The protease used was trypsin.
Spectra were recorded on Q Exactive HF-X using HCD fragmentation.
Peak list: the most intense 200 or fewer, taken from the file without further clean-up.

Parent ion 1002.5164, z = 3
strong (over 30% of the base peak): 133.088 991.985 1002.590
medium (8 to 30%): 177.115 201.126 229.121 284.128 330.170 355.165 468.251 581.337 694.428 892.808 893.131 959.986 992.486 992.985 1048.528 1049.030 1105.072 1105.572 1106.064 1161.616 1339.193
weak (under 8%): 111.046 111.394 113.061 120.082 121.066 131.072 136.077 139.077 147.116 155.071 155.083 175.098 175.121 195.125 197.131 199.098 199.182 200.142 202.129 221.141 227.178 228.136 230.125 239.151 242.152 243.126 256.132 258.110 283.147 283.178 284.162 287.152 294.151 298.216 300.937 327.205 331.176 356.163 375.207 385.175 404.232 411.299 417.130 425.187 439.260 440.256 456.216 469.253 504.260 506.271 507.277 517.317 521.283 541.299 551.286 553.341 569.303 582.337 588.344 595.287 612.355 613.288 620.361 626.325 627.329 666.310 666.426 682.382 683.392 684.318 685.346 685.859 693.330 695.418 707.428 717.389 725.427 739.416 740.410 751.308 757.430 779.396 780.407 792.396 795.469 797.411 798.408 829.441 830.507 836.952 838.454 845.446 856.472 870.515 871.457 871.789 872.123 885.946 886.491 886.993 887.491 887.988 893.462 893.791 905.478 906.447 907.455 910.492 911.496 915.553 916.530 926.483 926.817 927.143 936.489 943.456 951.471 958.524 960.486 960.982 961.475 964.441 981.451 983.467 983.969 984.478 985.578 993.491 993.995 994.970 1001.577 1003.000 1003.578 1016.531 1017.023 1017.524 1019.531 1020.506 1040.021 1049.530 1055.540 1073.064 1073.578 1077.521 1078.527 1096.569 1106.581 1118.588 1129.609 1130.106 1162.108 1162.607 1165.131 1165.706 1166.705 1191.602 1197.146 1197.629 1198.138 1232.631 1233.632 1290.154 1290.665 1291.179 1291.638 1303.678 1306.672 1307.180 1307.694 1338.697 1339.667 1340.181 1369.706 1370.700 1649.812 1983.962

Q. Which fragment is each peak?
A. 147.116 -> y1; 294.151 -> y2; 521.283 -> y4; 693.330 -> y6; 792.396 -> y7; 906.447 -> y8; 1019.531 -> y9; 1118.588 -> y10; 1232.631 -> y11; 1369.706 -> y12; 685.346 -> y12^2+; 885.946 -> y15^2+; 943.456 -> y16^2+; 991.985 -> y17^2+; 1048.528 -> y18^2+; 1105.072 -> y19^2+; 1161.616 -> y20^2+; 1197.146 -> y21^2+; 1290.154 -> y23^2+; 1338.697 -> y24^2+; 926.483 -> y25^3+; 229.121 -> b2; 330.170 -> b3; 613.288 -> b6; 684.318 -> b7; 797.411 -> b8; 910.492 -> b9; 504.260 -> y4-NH3; 551.286 -> y10-NH3^2+; 959.986 -> y17-CH4SO^2+; 983.467 -> y17-NH3^2+; 1016.531 -> y18-CH4SO^2+; 1040.021 -> y18-NH3^2+; 1073.064 -> y19-CH4SO^2+; 1096.569 -> y19-NH3^2+; 1129.609 -> y20-CH4SO^2+; 1165.131 -> y21-CH4SO^2+; 595.287 -> b6-H2O; 666.310 -> b7-H2O; 779.396 -> b8-H2O; 201.126 -> a2; 256.132 -> internal TPG; 258.110 -> internal GEA; 284.128 -> internal PGE; 298.216 -> internal AII; 327.205 -> internal NVI; 355.165 -> internal PGEA; 385.175 -> internal TPGE; 411.299 -> internal AIII; 439.260 -> internal IIPD; 468.251 -> internal PGEAI; 581.337 -> internal PGEAII; 202.129 -> a2 iso1; 230.125 -> b2 iso1; 331.176 -> b3 iso1; 469.253 -> internal PGEAI iso1; 582.337 -> internal PGEAII iso1; 798.408 -> b8 iso1; 907.455 -> y8 iso1; 911.496 -> b9 iso1; 926.817 -> y25^3+ iso1; 960.486 -> y17-CH4SO^2+ iso1; 960.982 -> y17-CH4SO^2+ iso2; 983.969 -> y17-NH3^2+ iso1; 984.478 -> y17-NH3^2+ iso2; 992.486 -> y17^2+ iso1; 992.985 -> y17^2+ iso2; 993.491 -> y17^2+ iso3; 1049.030 -> y18^2+ iso1; 1049.530 -> y18^2+ iso2; 1105.572 -> y19^2+ iso1; 1106.064 -> y19^2+ iso2; 1130.106 -> y20-CH4SO^2+ iso1; 1162.108 -> y20^2+ iso1; 1162.607 -> y20^2+ iso2; 1233.632 -> y11 iso1; 1290.665 -> y23^2+ iso1; 1339.193 -> y24^2+ iso1; 1370.700 -> y12 iso1

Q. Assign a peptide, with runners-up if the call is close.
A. DITPGEAIIIPDNTWHNVINVGDQVM(+15.99)K [confident]